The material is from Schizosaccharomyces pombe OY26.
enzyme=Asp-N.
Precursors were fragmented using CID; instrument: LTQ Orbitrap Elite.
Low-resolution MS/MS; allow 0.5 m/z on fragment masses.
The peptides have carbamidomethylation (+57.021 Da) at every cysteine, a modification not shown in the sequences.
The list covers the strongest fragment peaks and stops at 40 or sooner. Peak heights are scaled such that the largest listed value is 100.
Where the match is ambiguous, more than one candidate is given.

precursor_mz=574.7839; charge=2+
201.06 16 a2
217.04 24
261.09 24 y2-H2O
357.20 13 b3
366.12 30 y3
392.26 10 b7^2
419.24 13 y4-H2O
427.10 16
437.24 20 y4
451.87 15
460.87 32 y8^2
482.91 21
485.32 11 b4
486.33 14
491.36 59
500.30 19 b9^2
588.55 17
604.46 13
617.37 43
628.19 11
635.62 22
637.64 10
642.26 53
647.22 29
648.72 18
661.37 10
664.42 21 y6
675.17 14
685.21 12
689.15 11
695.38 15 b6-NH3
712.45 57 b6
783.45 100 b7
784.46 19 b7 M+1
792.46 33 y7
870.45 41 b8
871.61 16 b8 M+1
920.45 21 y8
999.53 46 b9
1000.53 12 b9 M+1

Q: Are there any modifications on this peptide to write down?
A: Nope.

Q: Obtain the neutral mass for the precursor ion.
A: 1147.553 Da, calculated as (m/z − 1.00728) × 2.

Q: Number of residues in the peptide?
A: Its length is 10 residues.

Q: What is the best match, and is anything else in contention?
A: DLQKNLASEM
Match probability: 0.99
Other possibilities: -